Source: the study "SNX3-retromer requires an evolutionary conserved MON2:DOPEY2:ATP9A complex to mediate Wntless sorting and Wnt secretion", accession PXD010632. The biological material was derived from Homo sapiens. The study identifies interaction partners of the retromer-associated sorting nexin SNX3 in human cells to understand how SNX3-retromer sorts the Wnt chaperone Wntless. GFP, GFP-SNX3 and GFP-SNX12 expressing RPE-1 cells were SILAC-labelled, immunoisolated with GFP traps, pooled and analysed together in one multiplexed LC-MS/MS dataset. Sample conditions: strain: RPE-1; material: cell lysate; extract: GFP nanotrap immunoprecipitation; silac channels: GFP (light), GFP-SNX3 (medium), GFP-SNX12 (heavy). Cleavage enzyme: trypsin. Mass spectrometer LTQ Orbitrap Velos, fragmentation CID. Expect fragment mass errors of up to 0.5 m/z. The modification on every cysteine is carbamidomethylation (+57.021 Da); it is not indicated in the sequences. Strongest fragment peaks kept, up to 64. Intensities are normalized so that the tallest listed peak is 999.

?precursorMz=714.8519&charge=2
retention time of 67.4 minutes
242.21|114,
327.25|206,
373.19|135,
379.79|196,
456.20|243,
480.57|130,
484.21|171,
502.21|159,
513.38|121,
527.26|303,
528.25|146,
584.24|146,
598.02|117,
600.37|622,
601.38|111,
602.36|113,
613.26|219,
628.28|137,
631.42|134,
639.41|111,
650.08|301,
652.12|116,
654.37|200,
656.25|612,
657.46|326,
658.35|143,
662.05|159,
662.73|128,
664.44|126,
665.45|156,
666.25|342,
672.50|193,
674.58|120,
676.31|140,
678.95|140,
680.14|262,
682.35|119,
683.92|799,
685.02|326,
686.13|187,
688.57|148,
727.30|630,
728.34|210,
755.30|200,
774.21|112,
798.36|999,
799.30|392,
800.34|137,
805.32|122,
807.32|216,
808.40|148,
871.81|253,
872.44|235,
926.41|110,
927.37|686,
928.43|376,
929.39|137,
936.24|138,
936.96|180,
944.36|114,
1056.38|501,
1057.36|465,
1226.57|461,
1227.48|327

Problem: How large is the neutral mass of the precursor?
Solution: Take the m/z, subtract 1.00728, multiply what remains by 2, and you get 1427.689 Da.

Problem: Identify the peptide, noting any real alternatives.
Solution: TTGLEEAAEAETAK(+8.01) (99%)

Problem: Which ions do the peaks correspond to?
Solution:
y3	327.25
b4	373.19
y4	456.20
b5-H2O	484.21
b5	502.21
y5	527.26
b6-H2O	613.26
y6	656.25
y13^2+	664.44
y7	727.30
y7 isotope	728.34
b8-H2O	755.30
y8	798.36
y8 isotope	799.30
y9	927.37
y9 isotope	928.43
y10	1056.38
y12	1226.57
y12 isotope	1227.48

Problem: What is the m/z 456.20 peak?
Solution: The signal at m/z 456.20 is annotated y4: the last 4 residues (ETAK), charge 1+.